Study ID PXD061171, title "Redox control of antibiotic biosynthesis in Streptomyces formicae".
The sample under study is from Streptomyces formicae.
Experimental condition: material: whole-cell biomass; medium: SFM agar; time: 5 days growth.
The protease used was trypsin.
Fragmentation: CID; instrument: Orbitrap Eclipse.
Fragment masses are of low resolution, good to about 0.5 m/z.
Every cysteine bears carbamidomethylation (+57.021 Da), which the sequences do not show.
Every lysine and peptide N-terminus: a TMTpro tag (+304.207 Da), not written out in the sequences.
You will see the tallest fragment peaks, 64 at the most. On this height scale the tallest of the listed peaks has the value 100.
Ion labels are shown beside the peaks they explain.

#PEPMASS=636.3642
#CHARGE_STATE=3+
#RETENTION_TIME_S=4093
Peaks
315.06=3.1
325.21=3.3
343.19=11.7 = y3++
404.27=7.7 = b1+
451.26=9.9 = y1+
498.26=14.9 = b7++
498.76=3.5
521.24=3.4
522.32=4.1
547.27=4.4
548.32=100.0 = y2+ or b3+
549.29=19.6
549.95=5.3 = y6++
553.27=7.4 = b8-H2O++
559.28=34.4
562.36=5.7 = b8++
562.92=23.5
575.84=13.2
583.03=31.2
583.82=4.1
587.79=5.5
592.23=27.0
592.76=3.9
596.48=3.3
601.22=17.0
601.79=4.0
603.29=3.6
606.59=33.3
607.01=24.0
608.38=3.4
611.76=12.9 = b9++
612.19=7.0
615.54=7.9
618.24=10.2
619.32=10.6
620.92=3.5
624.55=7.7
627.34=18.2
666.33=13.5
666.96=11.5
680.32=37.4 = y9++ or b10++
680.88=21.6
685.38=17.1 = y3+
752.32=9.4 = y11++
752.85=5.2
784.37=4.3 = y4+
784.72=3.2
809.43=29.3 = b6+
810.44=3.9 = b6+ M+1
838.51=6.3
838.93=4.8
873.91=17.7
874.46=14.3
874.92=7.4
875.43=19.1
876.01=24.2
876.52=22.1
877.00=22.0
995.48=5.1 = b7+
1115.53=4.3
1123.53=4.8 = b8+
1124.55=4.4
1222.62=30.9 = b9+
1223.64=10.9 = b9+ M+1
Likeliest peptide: VGSGGFWQVHPK
Reliability: 99%
Next best: -
Chemical formula: C77[13C]14H137N19[15N]4O21
Monoisotopic mass: 1906.0710 Da
From protein: RNA methyltransferase, TrmA family (KY5_6029, A0A291QHQ1)
Protein's organism: Streptomyces formicae
Measured neutral mass: 1906.071 Da
Stretches of unproven order: G2-F6, H10-P11